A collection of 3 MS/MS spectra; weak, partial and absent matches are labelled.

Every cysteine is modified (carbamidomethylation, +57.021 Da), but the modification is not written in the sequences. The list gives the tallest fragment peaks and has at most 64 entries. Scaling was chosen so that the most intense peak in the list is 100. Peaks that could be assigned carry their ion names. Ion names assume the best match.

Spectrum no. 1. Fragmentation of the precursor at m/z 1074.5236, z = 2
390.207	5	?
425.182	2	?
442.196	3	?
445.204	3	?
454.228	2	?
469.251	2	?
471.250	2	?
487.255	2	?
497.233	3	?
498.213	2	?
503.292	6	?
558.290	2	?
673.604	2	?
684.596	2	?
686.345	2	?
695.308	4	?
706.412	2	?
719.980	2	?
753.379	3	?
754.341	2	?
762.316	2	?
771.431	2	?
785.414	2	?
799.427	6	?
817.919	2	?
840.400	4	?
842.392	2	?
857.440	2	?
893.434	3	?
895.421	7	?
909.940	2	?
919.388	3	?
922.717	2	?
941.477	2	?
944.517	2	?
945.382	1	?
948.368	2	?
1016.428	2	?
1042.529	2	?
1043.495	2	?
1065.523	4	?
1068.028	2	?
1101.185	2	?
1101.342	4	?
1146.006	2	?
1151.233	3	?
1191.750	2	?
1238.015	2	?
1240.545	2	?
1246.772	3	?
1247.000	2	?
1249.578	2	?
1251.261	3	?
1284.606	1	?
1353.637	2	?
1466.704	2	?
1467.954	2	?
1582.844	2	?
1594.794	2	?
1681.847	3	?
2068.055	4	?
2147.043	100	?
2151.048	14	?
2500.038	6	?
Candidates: no peptide assigned
Measured neutral mass: 2147.033 Da

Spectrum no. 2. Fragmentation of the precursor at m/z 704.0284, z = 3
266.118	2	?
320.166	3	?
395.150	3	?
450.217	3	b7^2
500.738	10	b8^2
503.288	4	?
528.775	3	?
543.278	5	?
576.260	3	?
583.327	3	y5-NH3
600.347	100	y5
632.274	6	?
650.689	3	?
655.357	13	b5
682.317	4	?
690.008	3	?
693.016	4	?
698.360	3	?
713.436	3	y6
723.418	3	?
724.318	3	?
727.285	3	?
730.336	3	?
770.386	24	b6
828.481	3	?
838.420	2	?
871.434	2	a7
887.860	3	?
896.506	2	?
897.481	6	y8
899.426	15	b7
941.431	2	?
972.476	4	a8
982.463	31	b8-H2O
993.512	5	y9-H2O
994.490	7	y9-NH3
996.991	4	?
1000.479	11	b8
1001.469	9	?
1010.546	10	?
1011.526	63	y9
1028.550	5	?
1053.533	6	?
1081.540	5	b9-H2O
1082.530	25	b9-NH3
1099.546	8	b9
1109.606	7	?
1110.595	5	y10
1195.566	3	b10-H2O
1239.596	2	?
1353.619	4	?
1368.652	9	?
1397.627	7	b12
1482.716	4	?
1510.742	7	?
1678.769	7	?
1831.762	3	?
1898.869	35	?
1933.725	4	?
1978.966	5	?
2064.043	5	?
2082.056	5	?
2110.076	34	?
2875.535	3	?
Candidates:
- HQLYIDETVNSN[Ammonia-loss]IPTNLR: 0.30
- HQLYIDETVN[Ammonia-loss]SNIPTNLR: 0.05
The fragments leave the site open.
Measured neutral mass: 2109.063 Da

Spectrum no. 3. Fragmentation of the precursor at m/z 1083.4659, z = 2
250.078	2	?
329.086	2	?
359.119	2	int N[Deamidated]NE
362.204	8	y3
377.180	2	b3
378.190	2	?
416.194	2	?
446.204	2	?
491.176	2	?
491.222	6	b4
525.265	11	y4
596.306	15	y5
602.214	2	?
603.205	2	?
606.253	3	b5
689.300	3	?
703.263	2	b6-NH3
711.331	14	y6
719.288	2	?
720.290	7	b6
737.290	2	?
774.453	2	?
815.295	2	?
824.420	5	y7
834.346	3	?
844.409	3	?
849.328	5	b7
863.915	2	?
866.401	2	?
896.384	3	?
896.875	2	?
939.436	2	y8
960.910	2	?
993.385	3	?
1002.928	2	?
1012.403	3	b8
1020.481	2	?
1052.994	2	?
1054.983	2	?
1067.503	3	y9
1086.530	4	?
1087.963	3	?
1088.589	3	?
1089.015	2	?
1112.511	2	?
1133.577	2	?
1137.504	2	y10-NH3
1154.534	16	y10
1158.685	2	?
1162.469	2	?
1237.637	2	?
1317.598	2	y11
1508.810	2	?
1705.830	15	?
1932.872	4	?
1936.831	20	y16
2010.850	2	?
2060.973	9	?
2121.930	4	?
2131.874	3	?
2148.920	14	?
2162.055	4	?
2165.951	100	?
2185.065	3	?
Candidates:
- TQFNN[Deamidated]NEYSQDLDAYNTK: 0.80
- TQFN[Deamidated]NNEYSQDLDAYNTK: 0.10
- TQFNNN[Deamidated]EYSQDLDAYNTK: 0.05
The fragments leave the site open.
Measured neutral mass: 2164.917 Da

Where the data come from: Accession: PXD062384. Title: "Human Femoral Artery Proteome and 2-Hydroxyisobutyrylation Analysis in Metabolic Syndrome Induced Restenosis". The sample was obtained from Homo sapiens. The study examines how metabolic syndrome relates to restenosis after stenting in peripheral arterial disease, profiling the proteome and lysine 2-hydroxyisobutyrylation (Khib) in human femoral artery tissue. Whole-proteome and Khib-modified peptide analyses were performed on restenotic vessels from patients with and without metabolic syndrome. Peptides were produced with trypsin as the protease. These spectra were measured on timsTOF Pro. Peaks come from MaxQuant's processed lists, in which most multiply charged fragments are given as 1+.